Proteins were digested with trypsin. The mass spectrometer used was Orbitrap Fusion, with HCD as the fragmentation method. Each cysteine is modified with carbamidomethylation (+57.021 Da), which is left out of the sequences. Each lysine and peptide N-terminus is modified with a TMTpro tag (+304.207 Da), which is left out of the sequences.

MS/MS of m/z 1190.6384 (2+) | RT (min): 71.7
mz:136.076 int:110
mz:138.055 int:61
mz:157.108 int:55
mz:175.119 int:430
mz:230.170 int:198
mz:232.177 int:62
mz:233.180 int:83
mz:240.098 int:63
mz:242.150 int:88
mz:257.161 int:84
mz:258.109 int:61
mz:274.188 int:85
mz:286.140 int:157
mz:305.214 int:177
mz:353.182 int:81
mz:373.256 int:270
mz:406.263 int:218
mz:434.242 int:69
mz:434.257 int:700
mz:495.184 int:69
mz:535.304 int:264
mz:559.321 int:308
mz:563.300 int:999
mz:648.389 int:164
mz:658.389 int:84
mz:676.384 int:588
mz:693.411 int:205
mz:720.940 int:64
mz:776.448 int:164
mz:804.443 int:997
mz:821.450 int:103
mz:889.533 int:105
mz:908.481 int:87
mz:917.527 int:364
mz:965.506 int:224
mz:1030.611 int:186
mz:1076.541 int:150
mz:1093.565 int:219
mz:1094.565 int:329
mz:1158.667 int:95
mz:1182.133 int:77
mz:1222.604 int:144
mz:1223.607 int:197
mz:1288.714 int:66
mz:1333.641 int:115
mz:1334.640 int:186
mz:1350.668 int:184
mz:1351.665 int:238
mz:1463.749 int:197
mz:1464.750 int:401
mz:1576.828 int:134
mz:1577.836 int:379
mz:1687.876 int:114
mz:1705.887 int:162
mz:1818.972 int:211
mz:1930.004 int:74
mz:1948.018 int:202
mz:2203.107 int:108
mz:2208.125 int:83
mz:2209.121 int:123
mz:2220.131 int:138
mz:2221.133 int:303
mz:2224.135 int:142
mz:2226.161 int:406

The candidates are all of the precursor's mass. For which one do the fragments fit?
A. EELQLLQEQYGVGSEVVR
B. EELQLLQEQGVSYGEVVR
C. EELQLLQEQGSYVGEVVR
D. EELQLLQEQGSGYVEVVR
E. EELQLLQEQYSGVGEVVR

C. Per candidate, the matched b and y ions number 16 for A, 18 for B, 20 for C, 18 for D and 18 for E.

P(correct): 99%
Explained peaks:
| m/z | ion |
|---|---|
| 175.119 | y1 |
| 274.188 | y2 |
| 373.256 | y3 |
| 559.321 | y5 |
| 658.389 | y6 |
| 821.450 | y7 |
| 908.481 | y8 |
| 965.506 | y9 |
| 1093.565 | y10 |
| 1222.604 | y11 |
| 1350.668 | y12 |
| 1463.749 | y13 |
| 1576.828 | y14 |
| 434.257 | b1 |
| 563.300 | b2 |
| 676.384 | b3 |
| 804.443 | b4 |
| 917.527 | b5 |
| 1030.611 | b6 |
| 1158.667 | b7 |
| 157.108 | y1-H2O |
| 257.161 | y2-NH3 |
| 1076.541 | y10-NH3 |
| 1333.641 | y12-NH3 |
| 1687.876 | y15-NH3 |
| 1930.004 | y17-NH3 |
| 406.263 | a1 |
| 535.304 | a2 |
| 648.389 | a3 |
| 776.448 | a4 |
| 889.533 | a5 |
| 1182.133 | prec-NH3++ |
| 240.098 | QE-H2O internal |
| 242.150 | LQ internal |
| 258.109 | QE internal |
| 286.140 | VGE internal |
| 136.076 | Imm-Y |
| 305.214 | intact tag |
| 1223.607 | y11 13C |
| 1334.640 | y12-NH3 13C |
| 1351.665 | y12 13C |